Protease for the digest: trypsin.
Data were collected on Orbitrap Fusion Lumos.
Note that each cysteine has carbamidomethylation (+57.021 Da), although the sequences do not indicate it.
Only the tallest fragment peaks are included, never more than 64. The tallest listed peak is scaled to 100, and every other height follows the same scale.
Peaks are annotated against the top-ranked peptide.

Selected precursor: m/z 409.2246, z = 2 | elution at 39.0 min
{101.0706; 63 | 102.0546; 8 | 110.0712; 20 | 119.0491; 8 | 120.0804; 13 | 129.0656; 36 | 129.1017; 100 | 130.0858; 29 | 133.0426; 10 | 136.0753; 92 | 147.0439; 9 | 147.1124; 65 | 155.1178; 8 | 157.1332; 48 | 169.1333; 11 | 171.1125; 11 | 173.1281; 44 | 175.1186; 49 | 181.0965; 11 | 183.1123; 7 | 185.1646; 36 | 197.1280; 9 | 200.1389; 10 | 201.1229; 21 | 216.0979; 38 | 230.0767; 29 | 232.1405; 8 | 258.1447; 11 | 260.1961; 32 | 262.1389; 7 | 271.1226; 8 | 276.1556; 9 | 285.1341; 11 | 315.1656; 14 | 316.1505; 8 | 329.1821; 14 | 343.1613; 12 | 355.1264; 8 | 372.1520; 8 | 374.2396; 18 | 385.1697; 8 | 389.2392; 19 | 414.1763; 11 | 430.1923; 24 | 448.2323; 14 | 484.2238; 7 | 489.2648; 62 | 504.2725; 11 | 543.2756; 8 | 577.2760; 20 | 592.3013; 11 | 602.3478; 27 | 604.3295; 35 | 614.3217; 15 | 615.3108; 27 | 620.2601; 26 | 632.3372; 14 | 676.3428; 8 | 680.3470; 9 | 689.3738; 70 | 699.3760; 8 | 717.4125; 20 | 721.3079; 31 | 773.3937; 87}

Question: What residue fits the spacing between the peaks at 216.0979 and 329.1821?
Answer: The step is 113.0842; leucine or isoleucine (L/I) has residue mass 113.0841 and matches it.

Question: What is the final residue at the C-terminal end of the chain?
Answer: The residue is lysine (K).

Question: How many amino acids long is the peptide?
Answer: It contains 8 residues.

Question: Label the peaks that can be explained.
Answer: 129.1017 y1-H2O; 689.3738 y6; 147.1124 y1; 101.0706 a2; 489.2648 y4; 216.0979 b3; 129.0656 b2; 260.1961 y2; 130.0858 y1-NH3; 602.3478 y5; 430.1923 SLDN internal; 374.2396 y3; 329.1821 b4; 343.1613 LDN internal; 316.1505 SLD internal

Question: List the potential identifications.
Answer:
1. GASLDNIK	confident, 99%

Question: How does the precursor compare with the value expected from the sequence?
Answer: +0.6 ppm, based on a calculated m/z of 409.2243.

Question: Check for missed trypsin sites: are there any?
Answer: Missed sites: 0.